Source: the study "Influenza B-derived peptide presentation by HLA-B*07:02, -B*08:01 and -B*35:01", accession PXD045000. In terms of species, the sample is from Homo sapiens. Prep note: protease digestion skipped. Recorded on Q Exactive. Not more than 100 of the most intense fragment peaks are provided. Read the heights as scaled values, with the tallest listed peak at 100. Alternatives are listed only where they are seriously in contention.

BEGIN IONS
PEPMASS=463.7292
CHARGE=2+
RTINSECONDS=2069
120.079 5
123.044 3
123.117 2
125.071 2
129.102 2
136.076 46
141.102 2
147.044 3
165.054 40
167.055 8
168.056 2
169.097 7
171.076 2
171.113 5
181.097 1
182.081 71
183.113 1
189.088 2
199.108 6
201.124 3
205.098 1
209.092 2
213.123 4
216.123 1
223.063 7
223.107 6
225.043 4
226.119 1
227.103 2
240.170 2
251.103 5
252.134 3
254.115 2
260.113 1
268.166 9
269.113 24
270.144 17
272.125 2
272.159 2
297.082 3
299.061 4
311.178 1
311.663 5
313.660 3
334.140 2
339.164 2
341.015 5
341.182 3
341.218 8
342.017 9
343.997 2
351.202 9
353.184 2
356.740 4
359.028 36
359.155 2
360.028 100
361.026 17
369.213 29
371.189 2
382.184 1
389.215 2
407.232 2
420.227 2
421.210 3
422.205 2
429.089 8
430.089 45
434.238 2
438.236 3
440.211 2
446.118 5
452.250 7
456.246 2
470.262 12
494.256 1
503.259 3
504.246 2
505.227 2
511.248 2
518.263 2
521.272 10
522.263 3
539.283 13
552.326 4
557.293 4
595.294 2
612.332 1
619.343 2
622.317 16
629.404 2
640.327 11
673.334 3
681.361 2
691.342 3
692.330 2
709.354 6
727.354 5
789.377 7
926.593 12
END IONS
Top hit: TPAVTSTSY
Confidence in the match: almost certain, 99%
Next best: none close
Modifications: none
Molecular formula: C40H63N9O16
Calculated monoisotopic mass: 925.4393 Da
Protein: Centrosome-associated protein ALMS1 (ALMS1, Q8TCU4)
Taxon: Homo sapiens
Residues the ladder does not order: T1-P2
Peak labels: {"182.081": "y1 +Y", "269.113": "y2 +S", "199.108": "b2 +TP", "270.144": "b3 +A", "369.213": "b4 +V", "470.262": "b5 +T", "557.293": "b6 +S", "251.103": "y2-H2O", "181.097": "b2-H2O", "252.134": "b3-H2O", "351.202": "b4-H2O", "452.250": "b5-H2O", "539.283": "b6-H2O", "640.327": "b7-H2O", "171.113": "a2", "341.218": "a4", "268.166": "internal-PAV", "272.159": "internal-AVT", "456.246": "internal-PAVTS", "136.076": "immonium Y"}